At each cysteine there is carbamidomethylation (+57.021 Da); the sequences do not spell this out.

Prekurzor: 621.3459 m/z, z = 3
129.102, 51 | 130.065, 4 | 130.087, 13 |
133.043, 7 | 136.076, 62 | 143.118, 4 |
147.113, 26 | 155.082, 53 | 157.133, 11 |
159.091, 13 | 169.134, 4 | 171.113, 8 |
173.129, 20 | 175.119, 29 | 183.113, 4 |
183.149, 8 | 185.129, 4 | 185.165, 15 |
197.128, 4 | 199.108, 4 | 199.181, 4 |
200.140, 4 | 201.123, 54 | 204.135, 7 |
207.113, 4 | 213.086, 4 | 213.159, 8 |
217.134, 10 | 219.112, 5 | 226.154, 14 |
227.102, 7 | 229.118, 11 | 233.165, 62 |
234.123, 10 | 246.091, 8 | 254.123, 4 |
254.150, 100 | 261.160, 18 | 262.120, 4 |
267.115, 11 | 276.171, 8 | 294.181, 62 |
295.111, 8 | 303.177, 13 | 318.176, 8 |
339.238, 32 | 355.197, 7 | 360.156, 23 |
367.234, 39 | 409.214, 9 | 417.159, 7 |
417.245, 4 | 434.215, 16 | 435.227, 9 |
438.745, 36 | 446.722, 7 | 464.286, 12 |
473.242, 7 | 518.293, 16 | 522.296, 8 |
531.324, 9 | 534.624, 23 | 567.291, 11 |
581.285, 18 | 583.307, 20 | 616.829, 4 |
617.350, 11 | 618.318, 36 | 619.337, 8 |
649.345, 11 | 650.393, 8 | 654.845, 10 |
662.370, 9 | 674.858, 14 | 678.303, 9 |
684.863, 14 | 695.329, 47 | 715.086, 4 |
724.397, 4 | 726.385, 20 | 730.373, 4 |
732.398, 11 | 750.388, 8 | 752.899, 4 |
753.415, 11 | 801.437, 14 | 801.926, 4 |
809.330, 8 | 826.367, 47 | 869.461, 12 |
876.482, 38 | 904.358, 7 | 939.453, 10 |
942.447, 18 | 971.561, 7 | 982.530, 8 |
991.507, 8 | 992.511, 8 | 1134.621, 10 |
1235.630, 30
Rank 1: LFPGVLPFDPEKIDFK
Confidence: 90%
Other possibilities: none
PTMs: none
Formula: C92H136N18O23
Calculated mass: 1861.0026 Da
Precursor mass error: +7.1 ppm
Cleavages seen: 12 of 15
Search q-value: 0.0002
Species: Nematostella vectensis
Matched peaks: y1-H2O+ 129.102 | y1-NH3+ 130.087 | y1+ 147.113 | a2+ 233.165 | PGV internal 254.150 | b2+ 261.160 | y2-H2O+ 276.171 | y2+ 294.181 | PEK internal 355.197 | PFD internal 360.156 | PGVL internal 367.234 | y3+ 409.214 | y7++ 438.745 | PGVLP internal 464.286 | LPFD internal 473.242 | y4+ 522.296 | y14+++ 534.624 | PEKID internal 583.307 | y10++ 618.318 | y5+ 650.393 | y11++ 674.858 | y12++ 724.397 | PEKIDF internal 730.373 | y13++ 752.899 | y14++ 801.437 | y7+ 876.482 | y8+ 991.507 | y8+ iso1 992.511 | y10+ 1235.630

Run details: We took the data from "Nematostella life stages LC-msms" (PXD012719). The sample comes from Nematostella vectensis. Digested with trypsin. The spectra come from Q Exactive, and fragmentation was by HCD.